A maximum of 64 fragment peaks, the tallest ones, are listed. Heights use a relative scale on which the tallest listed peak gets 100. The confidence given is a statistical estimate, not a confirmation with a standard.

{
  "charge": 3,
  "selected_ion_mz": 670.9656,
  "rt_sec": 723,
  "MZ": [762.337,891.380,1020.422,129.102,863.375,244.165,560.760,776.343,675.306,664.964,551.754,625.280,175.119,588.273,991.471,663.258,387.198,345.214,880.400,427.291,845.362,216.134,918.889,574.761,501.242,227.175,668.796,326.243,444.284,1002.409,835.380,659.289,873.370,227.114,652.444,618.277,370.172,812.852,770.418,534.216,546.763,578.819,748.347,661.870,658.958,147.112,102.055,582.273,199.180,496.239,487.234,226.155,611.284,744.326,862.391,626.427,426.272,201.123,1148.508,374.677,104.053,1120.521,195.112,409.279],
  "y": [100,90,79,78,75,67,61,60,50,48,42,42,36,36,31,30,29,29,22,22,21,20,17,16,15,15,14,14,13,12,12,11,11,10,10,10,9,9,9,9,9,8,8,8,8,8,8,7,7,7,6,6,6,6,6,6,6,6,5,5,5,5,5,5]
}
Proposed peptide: MMRDELSKEESSSNPDR [almost certain]
Chemical formula: C78H131N25O33S2
Calculated monoisotopic mass: 2009.8783 Da
Share of listed intensity explained: 72%
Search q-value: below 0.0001
Protein's organism: Akkermansia muciniphila
Precursor neutral mass: 2009.875 Da
Residues whose order the peaks leave open: M1-D4, P15-D16
Explained peaks: y7 (762.337); y8 (891.380); y9 (1020.422); b7 (863.375); b9^2+ (560.760); b6 (776.343); y6 (675.306); precursor-H2O^3+ (664.964); b9-H2O^2+ (551.754); b10^2+ (625.280); y1 (175.119); y5 (588.273); b8 (991.471); b5 (663.258); y3 (387.198); b7-H2O (845.362); int SK (216.134); b16^2+ (918.889); y10^2+ (574.761); y4 (501.242); b11^2+ (668.796); y9-H2O (1002.409); a7 (835.380); y8-H2O (873.370); y11^2+ (618.277); y3-NH3 (370.172); b14^2+ (812.852); b4 (534.216); a6 (748.347); imm E (102.055); b8^2+ (496.239); b8-H2O^2+ (487.234); y7-H2O (744.326); int LS (201.123); y10 (1148.508); imm M (104.053); b9 (1120.521)

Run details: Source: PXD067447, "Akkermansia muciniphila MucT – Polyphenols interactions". Sample: Akkermansia muciniphila ATCC BAA-835. Conditions of this sample: strain: MucT (ATCC BAA-835); material: cells; medium: basal medium; treatment: vehicle control; time: 21 h. Enzyme used for proteolysis: trypsin. Spectra were recorded on Orbitrap Exploris 480 using HCD fragmentation.